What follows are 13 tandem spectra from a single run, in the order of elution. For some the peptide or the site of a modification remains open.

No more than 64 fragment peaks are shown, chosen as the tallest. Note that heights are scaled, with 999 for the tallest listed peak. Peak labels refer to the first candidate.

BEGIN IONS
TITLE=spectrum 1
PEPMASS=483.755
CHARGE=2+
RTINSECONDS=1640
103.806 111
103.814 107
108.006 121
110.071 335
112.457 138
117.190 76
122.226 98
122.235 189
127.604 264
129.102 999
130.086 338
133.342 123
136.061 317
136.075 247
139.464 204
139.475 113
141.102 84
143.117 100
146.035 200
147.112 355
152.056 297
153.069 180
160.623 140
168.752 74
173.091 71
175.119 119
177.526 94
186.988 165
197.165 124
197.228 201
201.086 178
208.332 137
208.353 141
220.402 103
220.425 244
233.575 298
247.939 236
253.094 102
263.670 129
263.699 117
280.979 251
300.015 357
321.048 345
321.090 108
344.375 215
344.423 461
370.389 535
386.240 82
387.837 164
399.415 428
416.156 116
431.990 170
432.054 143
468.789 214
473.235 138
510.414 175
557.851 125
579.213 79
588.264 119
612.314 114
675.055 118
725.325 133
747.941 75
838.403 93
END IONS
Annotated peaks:
ion	m/z
y1	147.112
y3	473.235
y4	588.264
y5	725.325
y6	838.403
y1-H2O	129.102
y1-NH3	130.086
H immonium	110.071
Y immonium	136.075
Ranking:
1) KLHDYYK (prob. 90%)

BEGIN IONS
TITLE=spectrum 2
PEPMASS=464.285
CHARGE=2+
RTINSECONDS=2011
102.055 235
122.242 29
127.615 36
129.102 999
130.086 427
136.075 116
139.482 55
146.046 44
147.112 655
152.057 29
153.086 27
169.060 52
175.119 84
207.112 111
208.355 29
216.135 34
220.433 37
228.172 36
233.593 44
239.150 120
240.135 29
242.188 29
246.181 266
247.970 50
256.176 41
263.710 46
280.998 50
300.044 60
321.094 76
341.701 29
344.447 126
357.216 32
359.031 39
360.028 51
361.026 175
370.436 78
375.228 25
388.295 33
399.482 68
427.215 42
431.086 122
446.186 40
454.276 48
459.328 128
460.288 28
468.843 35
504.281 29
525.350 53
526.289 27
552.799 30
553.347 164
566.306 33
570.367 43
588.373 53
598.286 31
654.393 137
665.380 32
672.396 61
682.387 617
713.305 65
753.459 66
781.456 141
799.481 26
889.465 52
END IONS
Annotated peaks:
ion	m/z
y1	147.112
y2	246.181
y3	375.228
y6	672.396
b2	256.176
b4	454.276
b5	553.347
b6	682.387
b6++	341.701
b7	781.456
y1-H2O	129.102
y1-NH3	130.086
y2-H2O	228.172
y3-H2O	357.216
y6-H2O	654.393
b2-NH3	239.150
a5	525.350
a7	753.459
internal-PTVE	427.215
internal-PTVEV	526.289
E immonium	102.055
Ranking:
1) VRPTVEVK (prob. 98%)

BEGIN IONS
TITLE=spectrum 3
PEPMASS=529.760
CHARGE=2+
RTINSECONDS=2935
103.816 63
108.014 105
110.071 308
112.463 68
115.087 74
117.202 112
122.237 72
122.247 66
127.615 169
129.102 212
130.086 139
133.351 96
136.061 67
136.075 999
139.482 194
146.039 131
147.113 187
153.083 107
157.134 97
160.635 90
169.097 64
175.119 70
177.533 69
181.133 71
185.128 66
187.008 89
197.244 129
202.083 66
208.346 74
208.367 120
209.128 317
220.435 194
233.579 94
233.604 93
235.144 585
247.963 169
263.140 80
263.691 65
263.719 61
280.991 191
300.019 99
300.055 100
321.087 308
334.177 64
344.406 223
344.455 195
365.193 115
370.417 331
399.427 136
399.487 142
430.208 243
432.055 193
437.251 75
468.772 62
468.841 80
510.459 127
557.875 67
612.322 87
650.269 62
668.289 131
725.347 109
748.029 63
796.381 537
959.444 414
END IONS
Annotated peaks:
ion	m/z
y1	147.113
y7	725.347
y8	796.381
y9	959.444
b2	263.140
b3	334.177
y1-H2O	129.102
y1-NH3	130.086
a2	235.144
Y immonium	136.075
Ranking:
1) VYAAIEAGDK plus a sodium ion in place of a proton (+21.982 Da), site not determined (prob. 40%)
2) something unlisted (prob. 60%)

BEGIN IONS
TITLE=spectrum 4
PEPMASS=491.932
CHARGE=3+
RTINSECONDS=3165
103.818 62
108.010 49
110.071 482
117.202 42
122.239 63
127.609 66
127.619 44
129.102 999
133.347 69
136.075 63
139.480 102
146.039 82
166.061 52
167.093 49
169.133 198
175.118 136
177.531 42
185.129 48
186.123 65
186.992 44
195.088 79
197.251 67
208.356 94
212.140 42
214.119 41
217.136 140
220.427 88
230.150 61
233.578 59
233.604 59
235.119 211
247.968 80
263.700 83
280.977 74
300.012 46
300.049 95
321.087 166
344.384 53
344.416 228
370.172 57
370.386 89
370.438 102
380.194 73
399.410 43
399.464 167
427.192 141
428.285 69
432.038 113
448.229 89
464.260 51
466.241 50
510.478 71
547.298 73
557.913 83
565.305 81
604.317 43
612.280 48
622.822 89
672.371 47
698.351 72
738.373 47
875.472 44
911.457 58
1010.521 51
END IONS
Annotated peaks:
ion	m/z
y3	370.172
y4	427.192
y7	698.351
y9	911.457
y10	1010.521
y12++	622.822
b2	230.150
b4	464.260
b2-H2O	212.140
H immonium	110.071
Ranking:
1) TKPHVNVGTIGHVD (prob. 85%)
2) something unlisted (prob. 15%)

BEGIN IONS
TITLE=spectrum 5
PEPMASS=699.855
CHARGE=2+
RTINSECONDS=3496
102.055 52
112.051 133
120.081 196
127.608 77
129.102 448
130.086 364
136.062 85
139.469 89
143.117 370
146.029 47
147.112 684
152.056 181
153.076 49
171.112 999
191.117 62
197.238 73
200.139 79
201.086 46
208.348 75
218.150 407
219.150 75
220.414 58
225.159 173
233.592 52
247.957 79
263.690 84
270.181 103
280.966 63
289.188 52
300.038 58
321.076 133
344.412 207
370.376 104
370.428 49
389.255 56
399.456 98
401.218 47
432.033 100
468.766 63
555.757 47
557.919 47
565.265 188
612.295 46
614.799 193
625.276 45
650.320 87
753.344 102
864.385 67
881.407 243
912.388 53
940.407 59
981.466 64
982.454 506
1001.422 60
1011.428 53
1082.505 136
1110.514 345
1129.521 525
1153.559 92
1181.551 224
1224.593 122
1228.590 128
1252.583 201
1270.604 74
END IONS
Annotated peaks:
ion	m/z
y1	147.112
y2	218.150
y3	289.188
y8	753.344
y9	881.407
y10	982.454
y11	1129.521
y11++	565.265
y12	1228.590
y12++	614.799
y13++	650.320
b2	171.112
b3	270.181
b11	1110.514
b12	1181.551
b13	1252.583
y1-H2O	129.102
y1-NH3	130.086
y2-H2O	200.139
y9-NH3	864.385
a2	143.117
a12	1153.559
a13	1224.593
F immonium	120.081
Ranking:
1) VAVFTQGANAEAAK, carrying a sodium ion in place of a proton (+21.982 Da) at an undetermined site (prob. 90%)

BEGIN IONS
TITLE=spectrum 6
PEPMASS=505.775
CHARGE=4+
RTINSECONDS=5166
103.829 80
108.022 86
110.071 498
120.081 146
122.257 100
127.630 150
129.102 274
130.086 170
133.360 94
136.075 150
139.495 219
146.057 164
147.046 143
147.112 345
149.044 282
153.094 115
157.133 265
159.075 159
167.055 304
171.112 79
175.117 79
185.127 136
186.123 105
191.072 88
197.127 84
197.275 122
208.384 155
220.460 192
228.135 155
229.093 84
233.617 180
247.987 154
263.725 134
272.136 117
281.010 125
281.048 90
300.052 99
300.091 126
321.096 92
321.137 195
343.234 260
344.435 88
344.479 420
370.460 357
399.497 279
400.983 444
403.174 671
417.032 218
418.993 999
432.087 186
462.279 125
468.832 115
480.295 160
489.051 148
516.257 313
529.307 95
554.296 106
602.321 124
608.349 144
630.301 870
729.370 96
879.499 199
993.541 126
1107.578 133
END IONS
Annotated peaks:
ion	m/z
y1	147.112
y3	343.234
y4	480.295
y5	608.349
y8	879.499
y9	993.541
y10	1107.578
y10++	554.296
b2	272.136
b3	403.174
b4	516.257
b5	630.301
b6	729.370
y1-H2O	129.102
y1-NH3	130.086
y4-H2O	462.279
y11-NH3++	602.321
H immonium	110.071
Ranking:
1) RN[Deamidated]MINVALNNGTLQHPVK (prob. 99%)

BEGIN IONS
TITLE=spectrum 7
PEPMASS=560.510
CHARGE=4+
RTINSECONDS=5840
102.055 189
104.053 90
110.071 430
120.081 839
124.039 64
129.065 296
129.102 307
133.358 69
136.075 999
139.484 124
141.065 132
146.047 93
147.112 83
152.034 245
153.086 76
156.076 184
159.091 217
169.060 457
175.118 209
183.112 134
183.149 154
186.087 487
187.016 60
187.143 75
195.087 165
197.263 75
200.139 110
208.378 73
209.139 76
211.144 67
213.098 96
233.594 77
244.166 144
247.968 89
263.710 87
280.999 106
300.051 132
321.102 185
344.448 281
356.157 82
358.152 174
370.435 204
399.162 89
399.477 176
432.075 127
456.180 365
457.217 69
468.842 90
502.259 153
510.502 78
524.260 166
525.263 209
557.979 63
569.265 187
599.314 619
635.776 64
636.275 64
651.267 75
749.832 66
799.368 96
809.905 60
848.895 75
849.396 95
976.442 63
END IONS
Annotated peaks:
ion	m/z
y1	147.112
y2	244.166
y5	502.259
y6	599.314
y9	976.442
y11++	635.776
y13++	749.832
y14++	799.368
y15++	848.895
b2	186.087
y1-H2O	129.102
b2-NH3	169.060
internal-PGSN	356.157
internal-YGH	358.152
internal-YGHV	457.217
M immonium	104.053
H immonium	110.071
Y immonium	136.075
y11++ M+1	636.275
y15++ M+1	849.396
Ranking:
1) GQYGHVVIDMYPLEPGSNPK plus a calcium ion in place of two protons (+37.947 Da), site not determined (prob. 90%)

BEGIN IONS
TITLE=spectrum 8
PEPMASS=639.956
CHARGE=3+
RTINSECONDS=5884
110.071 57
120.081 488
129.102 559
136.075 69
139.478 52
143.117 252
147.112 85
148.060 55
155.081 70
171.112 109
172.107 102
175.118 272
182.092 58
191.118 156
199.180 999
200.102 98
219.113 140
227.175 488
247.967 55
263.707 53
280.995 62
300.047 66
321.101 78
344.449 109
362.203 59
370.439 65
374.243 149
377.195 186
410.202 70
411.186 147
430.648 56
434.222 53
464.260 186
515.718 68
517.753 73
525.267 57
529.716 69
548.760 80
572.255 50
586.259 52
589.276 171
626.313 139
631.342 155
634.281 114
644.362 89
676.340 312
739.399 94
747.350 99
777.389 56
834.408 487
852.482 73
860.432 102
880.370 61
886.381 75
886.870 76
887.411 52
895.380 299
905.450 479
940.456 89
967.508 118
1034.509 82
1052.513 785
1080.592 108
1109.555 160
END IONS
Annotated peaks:
ion	m/z
y1	175.118
y3	377.195
y5	589.276
y7	747.350
y8	860.432
y16++	895.380
b7++	430.648
b9++	529.716
b10++	586.259
y5-NH3	572.255
y16-H2O++	886.381
y16-NH3++	886.870
precursor-NH3+++	634.281
F immonium	120.081
Ranking:
1) KGEMNFDVVIASPDAMR + a calcium ion in place of two protons (+37.947 Da) (site open) (prob. 40%)
2) something unlisted (prob. 60%)

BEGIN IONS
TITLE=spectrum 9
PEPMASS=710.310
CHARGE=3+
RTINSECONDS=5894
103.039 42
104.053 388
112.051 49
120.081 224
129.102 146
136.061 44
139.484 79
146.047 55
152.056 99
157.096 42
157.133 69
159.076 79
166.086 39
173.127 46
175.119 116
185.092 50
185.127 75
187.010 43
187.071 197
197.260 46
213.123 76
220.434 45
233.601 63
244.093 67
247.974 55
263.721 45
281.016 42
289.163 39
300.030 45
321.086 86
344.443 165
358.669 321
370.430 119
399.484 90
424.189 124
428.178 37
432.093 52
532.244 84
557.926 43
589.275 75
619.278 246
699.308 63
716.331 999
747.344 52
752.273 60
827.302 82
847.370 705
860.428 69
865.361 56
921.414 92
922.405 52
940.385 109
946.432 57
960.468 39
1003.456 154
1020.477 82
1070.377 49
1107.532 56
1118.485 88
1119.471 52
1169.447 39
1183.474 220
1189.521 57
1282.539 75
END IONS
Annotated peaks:
ion	m/z
y1	175.119
y2	289.163
y4	532.244
y5	619.278
y6	716.331
y6++	358.669
y7	847.370
y7++	424.189
y8	946.432
y9	1003.456
y10	1118.485
y11	1189.521
b5	827.302
b6	940.385
b9	1183.474
b10	1282.539
y6-NH3	699.308
internal-GV-CO	129.102
internal-GV	157.096
internal-IA-CO	157.133
internal-AD-CO	159.076
internal-PS	185.092
internal-IA	185.127
internal-AD	187.071
internal-NE	244.093
internal-PSNE	428.178
M immonium	104.053
F immonium	120.081
Ranking:
1) SC[Glutathione]AFLIADGVMPSNENR (prob. 85%)
2) something unlisted (prob. 15%)

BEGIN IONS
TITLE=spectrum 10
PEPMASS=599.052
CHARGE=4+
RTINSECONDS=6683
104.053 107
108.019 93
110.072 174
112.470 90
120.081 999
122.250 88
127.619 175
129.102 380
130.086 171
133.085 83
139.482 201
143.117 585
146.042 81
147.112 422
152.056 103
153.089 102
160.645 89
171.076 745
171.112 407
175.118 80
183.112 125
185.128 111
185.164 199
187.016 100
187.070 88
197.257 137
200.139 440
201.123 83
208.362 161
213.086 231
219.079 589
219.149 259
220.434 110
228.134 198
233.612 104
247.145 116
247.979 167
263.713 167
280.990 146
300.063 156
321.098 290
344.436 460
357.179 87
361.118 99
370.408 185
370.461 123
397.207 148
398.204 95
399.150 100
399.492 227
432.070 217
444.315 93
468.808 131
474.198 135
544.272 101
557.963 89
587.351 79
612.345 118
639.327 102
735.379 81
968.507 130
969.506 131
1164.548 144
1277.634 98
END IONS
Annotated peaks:
ion	m/z
y1	147.112
y4	444.315
y10	1164.548
y11	1277.634
y11++	639.327
b4	361.118
b5	474.198
y1-H2O	129.102
y1-NH3	130.086
a2	219.079
internal-GGL	228.134
internal-LPDA	397.207
internal-PDALF	544.272
M immonium	104.053
H immonium	110.072
F immonium	120.081
Ranking:
1) DMGGLPDALFVIDADH[Oxidation]EHIAIK (prob. 20%)
2) DMGGLPDALFVIDADHEH[Oxidation]IAIK (prob. 20%)
3) something unlisted (prob. 60%)
Same sequence; the site is what is uncertain.

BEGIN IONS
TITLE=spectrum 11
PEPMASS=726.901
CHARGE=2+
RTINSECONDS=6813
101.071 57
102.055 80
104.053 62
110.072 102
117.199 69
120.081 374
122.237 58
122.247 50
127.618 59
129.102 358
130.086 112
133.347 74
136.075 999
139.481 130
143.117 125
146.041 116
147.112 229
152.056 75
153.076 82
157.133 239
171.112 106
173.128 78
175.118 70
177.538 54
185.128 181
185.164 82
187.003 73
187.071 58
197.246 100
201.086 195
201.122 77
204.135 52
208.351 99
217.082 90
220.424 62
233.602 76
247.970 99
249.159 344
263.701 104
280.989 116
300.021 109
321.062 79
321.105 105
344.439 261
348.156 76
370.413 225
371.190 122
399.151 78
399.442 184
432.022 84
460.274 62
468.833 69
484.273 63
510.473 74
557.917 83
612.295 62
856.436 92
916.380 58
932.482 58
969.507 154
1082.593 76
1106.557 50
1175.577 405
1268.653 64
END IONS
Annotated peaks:
ion	m/z
y1	147.112
y8	856.436
y9	969.507
y10	1082.593
y12	1268.653
b2	185.128
b4	371.190
b5	484.273
b11	1106.557
y1-H2O	129.102
y1-NH3	130.086
b12-H2O	1175.577
a2	157.133
Ranking:
1) ALDAIIASVTESLK with a sodium ion in place of a proton (+21.982 Da) (unlocalised) (prob. 40%)
2) something unlisted (prob. 60%)

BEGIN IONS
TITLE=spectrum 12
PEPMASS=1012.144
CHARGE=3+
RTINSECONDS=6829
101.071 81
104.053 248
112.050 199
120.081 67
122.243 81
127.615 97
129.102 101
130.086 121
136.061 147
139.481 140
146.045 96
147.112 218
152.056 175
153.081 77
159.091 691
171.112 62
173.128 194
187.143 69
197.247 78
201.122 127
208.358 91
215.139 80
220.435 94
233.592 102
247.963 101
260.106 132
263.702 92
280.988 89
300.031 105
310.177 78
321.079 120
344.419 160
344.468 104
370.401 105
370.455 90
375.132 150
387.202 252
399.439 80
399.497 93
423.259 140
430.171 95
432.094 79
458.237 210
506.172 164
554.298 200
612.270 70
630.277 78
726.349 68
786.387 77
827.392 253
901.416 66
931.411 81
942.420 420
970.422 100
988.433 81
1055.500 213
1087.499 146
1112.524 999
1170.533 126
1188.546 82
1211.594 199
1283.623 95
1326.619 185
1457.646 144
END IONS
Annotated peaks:
ion	m/z
y1	147.112
y2	310.177
y3	423.259
y4	554.298
y6	726.349
y7	827.392
y8	942.420
y9	1055.500
y10	1112.524
y11	1211.594
y12	1326.619
y13	1457.646
b2	201.122
b3	387.202
b4	458.237
b9	931.411
b10	988.433
b11	1087.499
b12	1188.546
y1-H2O	129.102
y1-NH3	130.086
b6-H2O	612.270
b10-H2O	970.422
b12-H2O	1170.533
b13-H2O	1283.623
a2	173.128
internal-GL	171.112
internal-TI-CO	187.143
internal-TI	215.139
internal-QM	260.106
internal-QMD	375.132
internal-WAGD	430.171
Q immonium	101.071
M immonium	104.053
W immonium	159.091
Ranking:
1) SLWAGDAETGVTIM[Oxidation]QMDVGLDTGDMLYK with an M+1 precursor (prob. 75%)
2) SLWAGDAETGVTIMQM[Oxidation]DVGLDTGDMLYK with an M+1 precursor (prob. 10%)
Same sequence; the site is what is uncertain.

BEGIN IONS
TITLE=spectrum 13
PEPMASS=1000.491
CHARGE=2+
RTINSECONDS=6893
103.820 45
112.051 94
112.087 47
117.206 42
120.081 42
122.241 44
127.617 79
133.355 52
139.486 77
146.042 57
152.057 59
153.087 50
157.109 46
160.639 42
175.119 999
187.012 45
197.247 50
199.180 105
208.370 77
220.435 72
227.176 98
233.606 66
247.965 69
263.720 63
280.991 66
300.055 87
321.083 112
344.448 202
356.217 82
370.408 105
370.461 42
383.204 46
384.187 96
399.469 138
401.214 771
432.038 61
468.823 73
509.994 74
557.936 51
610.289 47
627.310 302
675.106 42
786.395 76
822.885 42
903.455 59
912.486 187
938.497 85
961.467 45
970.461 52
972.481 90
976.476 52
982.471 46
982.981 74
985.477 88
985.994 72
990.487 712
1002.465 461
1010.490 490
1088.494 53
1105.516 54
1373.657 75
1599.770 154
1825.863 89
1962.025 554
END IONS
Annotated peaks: no ion series assigned
Ranking: no reliable match

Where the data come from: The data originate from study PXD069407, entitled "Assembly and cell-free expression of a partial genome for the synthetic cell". A multicistronic plasmid carrying several genes relevant to a synthetic cell, forming a partial minimal genome, was expressed in the recombinant PURE cell-free system. Sample conditions: material: cell-free expression reaction (PURE system); time: 16 h at 37 °C; extract: tryptic digest. Enzymatic digestion was performed using trypsin. Instrument for these spectra: Q Exactive.